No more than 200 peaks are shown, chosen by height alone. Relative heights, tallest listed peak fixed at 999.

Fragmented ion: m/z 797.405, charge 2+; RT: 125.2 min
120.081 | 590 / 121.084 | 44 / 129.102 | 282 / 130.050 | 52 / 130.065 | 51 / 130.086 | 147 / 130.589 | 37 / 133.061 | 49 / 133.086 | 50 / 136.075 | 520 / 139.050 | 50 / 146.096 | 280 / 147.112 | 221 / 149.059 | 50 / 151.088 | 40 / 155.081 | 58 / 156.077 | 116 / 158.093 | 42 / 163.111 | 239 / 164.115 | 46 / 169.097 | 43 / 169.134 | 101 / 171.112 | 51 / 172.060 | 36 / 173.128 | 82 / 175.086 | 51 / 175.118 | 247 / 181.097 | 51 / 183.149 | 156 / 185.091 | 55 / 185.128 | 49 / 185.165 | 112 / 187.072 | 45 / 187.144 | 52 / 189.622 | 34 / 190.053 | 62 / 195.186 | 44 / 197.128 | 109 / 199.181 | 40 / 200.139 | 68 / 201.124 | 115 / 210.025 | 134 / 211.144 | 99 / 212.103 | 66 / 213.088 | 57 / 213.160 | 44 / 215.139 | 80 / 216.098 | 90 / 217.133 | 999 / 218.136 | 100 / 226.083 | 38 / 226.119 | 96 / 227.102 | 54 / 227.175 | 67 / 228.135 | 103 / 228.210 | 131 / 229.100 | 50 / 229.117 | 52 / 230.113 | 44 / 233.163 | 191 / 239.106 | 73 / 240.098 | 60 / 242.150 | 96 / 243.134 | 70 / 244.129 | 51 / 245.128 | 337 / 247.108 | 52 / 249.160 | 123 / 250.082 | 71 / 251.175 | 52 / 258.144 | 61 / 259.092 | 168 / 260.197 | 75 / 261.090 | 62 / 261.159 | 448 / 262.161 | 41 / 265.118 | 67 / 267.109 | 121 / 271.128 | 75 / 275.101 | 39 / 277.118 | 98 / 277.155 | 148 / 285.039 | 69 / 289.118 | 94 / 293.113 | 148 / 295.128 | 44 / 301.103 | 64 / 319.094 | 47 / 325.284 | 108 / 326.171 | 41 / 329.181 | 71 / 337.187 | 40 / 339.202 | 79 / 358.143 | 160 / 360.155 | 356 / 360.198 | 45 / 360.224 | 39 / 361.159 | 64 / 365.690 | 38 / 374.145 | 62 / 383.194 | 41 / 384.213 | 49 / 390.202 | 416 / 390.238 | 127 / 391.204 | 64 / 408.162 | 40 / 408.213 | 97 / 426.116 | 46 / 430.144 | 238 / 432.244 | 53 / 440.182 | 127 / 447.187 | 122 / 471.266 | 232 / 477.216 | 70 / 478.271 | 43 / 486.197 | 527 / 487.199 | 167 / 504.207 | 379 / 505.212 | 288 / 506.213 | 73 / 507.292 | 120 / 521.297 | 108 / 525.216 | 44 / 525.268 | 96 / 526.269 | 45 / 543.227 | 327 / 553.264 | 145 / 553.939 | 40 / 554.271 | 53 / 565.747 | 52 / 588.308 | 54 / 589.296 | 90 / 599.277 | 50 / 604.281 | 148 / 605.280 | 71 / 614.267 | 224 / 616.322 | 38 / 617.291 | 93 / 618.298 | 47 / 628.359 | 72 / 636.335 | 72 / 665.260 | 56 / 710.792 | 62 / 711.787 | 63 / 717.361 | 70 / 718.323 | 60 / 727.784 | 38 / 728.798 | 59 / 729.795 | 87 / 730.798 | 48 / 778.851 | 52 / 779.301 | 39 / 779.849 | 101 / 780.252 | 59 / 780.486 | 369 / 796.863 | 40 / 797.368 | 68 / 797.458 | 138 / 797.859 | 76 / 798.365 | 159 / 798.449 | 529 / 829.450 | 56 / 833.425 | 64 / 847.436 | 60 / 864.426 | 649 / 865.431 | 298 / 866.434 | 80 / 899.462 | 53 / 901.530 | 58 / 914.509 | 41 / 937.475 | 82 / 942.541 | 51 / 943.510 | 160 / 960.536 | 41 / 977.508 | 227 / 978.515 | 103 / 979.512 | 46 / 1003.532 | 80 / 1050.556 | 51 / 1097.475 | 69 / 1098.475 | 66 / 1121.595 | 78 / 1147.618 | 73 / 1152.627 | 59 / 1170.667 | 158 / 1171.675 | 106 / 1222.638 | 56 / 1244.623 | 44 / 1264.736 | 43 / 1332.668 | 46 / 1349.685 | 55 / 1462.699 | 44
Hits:
- (+26)-AFDSGIIPMEFVNK - 0.90
Backbone bonds with an ion: 11 of 13; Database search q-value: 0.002
Peak identities: 217.133: a(2); 864.426: y(7); 120.081: imm F; 486.197: b(5)-H2O; 261.159: y(2); 504.207: b(5); 360.155: b(3); 245.128: b(2); 865.431: y(7) M+1; 505.212: internal PMEF; 129.102: y(1)-H2O; 977.508: y(8); 147.112: y(1); 487.199: b(5)-H2O M+1; 358.143: internal PME; 604.281: internal PMEFV; 130.086: y(1)-NH3; 447.187: b(4); 507.292: y(4); 978.515: y(8) M+1; 218.136: a(2) M+1; 617.291: b(6); 589.296: a(6); 866.434: y(7) M+2; 1147.618: y(10); 506.213: internal PMEF M+1; 636.335: y(5); 605.280: internal PMEFV M+1; 361.159: b(3) M+1; 258.144: internal SGI; 718.323: internal PMEFVN; 1349.685: y(12); 244.129: y(2)-NH3; 599.277: b(6)-H2O; 618.298: b(6) M+1; 979.512: y(8) M+2; 121.084: imm F M+1; 262.161: y(2) M+1; 360.224: y(3)

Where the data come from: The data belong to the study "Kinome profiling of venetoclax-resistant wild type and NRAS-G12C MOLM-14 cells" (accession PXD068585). Sample: Homo sapiens. Conditions of this sample: strain: MOLM-14; material: cells; genotype: NRAS G12C; extract: multiplexed kinase inhibitor bead enrichment. The proteins had been digested by trypsin. MS2 spectra: HCD, acquired on Q Exactive HF.